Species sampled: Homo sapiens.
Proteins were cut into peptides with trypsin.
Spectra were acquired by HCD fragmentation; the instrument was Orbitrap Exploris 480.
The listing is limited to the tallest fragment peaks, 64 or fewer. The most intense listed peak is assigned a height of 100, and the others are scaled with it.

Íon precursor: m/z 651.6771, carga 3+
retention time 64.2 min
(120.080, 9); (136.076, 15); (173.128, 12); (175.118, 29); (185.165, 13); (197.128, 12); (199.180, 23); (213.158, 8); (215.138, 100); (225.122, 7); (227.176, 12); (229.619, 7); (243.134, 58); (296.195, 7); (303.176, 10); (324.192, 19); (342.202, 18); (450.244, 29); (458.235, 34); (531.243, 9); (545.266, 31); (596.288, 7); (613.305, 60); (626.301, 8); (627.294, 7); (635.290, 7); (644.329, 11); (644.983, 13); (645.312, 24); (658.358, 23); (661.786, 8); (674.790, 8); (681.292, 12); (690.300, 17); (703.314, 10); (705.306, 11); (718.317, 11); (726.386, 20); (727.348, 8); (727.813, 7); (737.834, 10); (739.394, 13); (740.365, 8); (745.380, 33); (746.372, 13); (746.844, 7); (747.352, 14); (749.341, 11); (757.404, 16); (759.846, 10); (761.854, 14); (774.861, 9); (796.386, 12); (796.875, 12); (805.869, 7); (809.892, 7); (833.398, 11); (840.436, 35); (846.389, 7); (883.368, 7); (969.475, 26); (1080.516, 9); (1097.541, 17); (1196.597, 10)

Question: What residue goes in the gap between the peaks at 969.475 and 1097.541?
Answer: gap=128.066; residue=glutamine (Q); residue mass=128.059

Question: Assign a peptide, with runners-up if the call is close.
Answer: ILSNESLVQENLYFQR
Probability: 99%

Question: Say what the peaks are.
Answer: 613.305 -> y4, 840.436 -> y6, 175.118 -> y1, 450.244 -> y3, 969.475 -> y7, 199.180 -> a2, 726.386 -> y5, 1097.541 -> y8, 757.404 -> b7, 136.076 -> imm(Y), 739.394 -> b7-18, 227.176 -> b2, 644.329 -> b6, 303.176 -> y2, 1196.597 -> y9, 120.080 -> imm(F), 1080.516 -> y8-17, 596.288 -> y4-17, 627.294 -> b6-17, 296.195 -> b3-18

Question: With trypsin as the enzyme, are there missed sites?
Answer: The peptide contains none.

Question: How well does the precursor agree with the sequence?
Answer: Referenced to the computed m/z of 651.6741, the error is +4.7 ppm.

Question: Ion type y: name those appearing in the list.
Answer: y1, y2, y3, y4, y5, y6, y7, y8 and y9.